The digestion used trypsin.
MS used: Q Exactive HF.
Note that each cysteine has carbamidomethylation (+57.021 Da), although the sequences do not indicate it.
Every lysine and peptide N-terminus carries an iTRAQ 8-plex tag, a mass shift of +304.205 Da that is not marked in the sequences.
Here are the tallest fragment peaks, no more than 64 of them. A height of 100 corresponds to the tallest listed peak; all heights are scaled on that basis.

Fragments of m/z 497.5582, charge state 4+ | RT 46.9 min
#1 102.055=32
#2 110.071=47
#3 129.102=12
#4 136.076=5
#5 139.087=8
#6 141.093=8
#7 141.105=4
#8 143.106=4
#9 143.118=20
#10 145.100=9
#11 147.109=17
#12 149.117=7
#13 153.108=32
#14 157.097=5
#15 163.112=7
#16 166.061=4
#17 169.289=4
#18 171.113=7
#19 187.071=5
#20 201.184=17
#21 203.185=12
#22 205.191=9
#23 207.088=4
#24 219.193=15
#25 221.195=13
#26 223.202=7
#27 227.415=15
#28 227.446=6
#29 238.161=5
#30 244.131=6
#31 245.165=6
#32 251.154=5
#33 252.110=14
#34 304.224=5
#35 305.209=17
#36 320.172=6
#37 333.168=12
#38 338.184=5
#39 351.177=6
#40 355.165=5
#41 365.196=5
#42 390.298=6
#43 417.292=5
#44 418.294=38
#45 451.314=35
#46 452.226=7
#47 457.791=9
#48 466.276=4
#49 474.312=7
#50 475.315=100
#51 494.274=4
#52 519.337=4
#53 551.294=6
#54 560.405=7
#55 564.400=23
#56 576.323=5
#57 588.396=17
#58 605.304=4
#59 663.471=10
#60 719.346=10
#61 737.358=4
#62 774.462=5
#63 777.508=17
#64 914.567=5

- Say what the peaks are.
  y1 451.314; y2 564.400; y3 663.471; y4 777.508; y5 914.567; y5++ 457.791; b1 418.294; b2 475.315; b3 588.396; b5 774.462; a1 390.298; a3 560.405; internal-GV-CO 129.102; internal-GI-CO 143.118; internal-GV 157.097; internal-GI 171.113; internal-EG 187.071; internal-HN 252.110; internal-HNV 351.177; internal-SLHN 452.226; immonium E 102.055; immonium H 110.071; intact tag 305.209

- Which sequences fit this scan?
  * LGIEGVSLHNVLK (0.99)

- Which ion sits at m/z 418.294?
  That's b1 at m/z 418.294, in other words the first residue (L), charge 1+.

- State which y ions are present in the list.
  y1, y2, y3, y4 and y5.